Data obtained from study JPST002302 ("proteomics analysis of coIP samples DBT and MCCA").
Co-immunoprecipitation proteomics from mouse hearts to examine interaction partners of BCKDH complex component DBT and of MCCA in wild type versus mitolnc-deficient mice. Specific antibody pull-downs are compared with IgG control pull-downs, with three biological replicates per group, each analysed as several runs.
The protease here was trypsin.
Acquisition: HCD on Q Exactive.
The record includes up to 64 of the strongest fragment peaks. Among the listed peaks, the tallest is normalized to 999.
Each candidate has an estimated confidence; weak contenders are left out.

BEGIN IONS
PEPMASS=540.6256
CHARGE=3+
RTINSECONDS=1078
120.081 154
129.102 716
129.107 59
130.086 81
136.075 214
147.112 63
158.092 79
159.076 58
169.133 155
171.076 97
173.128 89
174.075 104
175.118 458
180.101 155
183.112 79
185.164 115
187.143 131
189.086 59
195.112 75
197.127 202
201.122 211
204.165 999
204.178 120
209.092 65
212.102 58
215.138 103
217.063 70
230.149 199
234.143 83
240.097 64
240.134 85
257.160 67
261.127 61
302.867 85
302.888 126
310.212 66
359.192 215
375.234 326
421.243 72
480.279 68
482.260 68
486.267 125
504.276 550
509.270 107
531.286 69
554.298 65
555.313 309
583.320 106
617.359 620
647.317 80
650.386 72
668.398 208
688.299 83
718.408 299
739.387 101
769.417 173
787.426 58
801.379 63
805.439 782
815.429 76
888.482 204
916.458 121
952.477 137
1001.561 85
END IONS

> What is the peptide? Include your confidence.
TKEPVIM[+15.9949]STLETVR
Certainty: 0.99
Also possible: none found

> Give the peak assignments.
158.092 is y1-NH3+ | 169.133 is internal-PV-CO | 171.076 is internal-ST-H2O | 173.128 is internal-TV-CO | 175.118 is y1+ | 180.101 is b3++ | 183.112 is internal-TV-H2O | 187.143 is internal-TL-CO | 189.086 is internal-ST | 197.127 is internal-PV | 201.122 is internal-TV | 215.138 is internal-TL | 230.149 is b2+ | 257.160 is y2-NH3+ | 261.127 is internal-IM[+15.9949] | 310.212 is internal-PVI | 359.192 is b3+ | 375.234 is y3+ | 486.267 is y4-H2O+ | 504.276 is y4+ | 555.313 is b5+ | 617.359 is y5+ | 650.386 is b6-H2O+ | 668.398 is b6+ | 718.408 is y6+ | 787.426 is y7-H2O+ | 805.439 is y7+ | 815.429 is b7+ | 888.482 is y8-CH4SO+ | 952.477 is y8+ | 1001.561 is y9-CH4SO+

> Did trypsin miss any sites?
Missed after K2; count 1.

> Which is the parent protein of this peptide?
Dystrophin (Dmd, P11531), residues 2850 to 2863.

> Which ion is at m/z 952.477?
m/z 952.477 is due to y8+, that is, the last 8 residues (MSTLETVR), charge 1+.